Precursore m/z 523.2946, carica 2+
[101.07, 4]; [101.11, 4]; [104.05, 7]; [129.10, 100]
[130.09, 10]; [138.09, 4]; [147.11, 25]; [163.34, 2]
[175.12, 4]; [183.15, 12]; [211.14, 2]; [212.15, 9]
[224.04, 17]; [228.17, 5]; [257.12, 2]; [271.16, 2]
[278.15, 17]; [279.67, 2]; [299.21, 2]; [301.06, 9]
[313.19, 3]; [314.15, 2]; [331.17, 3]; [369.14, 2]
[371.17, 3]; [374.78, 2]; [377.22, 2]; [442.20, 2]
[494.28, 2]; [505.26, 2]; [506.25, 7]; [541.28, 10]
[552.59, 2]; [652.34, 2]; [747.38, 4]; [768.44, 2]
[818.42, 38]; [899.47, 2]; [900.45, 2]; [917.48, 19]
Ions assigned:
129.10 → y1-H2O
818.42 → y7
147.11 → y1
917.48 → y8
278.15 → y2
130.09 → y1-NH3
104.05 → immonium M
228.17 → b2
101.11 → a1
101.07 → immonium Q
747.38 → y6
371.17 → internal NQQ
257.12 → internal QQ
652.34 → b6-NH3
768.44 → b7
442.20 → internal ANQQ
377.22 → y3
900.45 → y8-NH3
299.21 → b3
314.15 → internal ANQ
899.47 → b8
271.16 → b5^2+
211.14 → b2-NH3
Putative IDs:
* KVANQQVMK	99%
Modifications: none | Elemental formula: C44H80N14O13S | Mass error: -0.3 ppm | Explained intensity: 74% | Cleavages seen: 7 of 8 | Taxon: Bacillus subtilis | Peptide ends: one end was not made by the enzyme

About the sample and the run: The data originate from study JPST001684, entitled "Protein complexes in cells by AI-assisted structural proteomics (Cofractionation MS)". Sampled organism(s): Bacillus subtilis subsp. subtilis str. 168. The sample: strain: 168. Cleaved with trypsin. MS instrument: Q Exactive.